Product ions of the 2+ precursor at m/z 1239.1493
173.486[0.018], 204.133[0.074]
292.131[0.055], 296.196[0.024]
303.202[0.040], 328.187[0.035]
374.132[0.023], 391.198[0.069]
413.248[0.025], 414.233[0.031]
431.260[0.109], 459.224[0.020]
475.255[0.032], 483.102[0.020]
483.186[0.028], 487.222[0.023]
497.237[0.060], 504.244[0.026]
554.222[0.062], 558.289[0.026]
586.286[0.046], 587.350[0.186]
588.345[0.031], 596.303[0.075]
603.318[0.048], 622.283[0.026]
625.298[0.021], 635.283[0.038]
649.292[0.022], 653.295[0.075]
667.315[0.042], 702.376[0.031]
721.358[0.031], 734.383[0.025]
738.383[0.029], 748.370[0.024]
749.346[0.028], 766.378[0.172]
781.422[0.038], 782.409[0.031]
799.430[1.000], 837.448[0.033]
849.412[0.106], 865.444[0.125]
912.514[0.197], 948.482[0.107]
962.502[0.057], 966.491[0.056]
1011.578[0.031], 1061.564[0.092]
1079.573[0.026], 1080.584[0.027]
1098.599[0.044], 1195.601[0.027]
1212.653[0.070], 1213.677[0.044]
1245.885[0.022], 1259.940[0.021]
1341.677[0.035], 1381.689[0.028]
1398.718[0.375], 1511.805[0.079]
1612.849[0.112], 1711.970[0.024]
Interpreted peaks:
- y2 +GK, 204.133
- y3 +V, 303.202
- y4 +Q, 431.260
- y6 +GV, 587.350
- y7 +D, 702.376
- y8 +P, 799.430
- y9 +I, 912.514
- y10 +V, 1011.578
- y12 +NS, 1212.653
- y14 +GE, 1398.718
- y15 +I, 1511.805
- y16 +T, 1612.849
- b3 +VYQ, 391.198
- b5 +FD, 653.295
- b6 +L, 766.378
- b7 +V, 865.444
- b8 +T, 966.491
- b9 +I, 1079.573
- y4-H2O, 413.248
- y4-NH3, 414.233
- y8-H2O, 781.422
- y8-NH3, 782.409
- y14-NH3, 1381.689
- b5-H2O, 635.283
- b6-H2O, 748.370
- b6-NH3, 749.346
- b8-H2O, 948.482
- b9-H2O, 1061.564
- a5, 625.298
- a6, 738.383
- a7, 837.448
- internal-YQ, 292.131
- internal-DLV, 328.187
- internal-FDLV, 475.255
- internal-PDGVQ, 497.237
- internal-QFDL, 504.244
- internal-YQFD, 554.222
- internal-PDGVQV, 596.303
- b9 isotope, 1080.584
Sequences that fit:
1. VYQFDLVTIGENSVIPDGVQVGK	0.99
Molecular formula: C112H177N27O36
Monoisotopic mass: 2476.2850 Da
Precursor mass error: -0.4 ppm
Intensity explained: 82%
Cleavages seen: 15 of 22
Order taken from the database: V1-Q3, F4-D5, G10-E11, N12-S13, G18-V19, G22-K23

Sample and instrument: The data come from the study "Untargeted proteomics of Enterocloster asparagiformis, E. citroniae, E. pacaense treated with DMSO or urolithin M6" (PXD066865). The sample: material: cell lysate; treatment: vehicle (DMSO); time: 4 h. The protease here was trypsin. The experiment used Orbitrap Fusion as its mass spectrometer.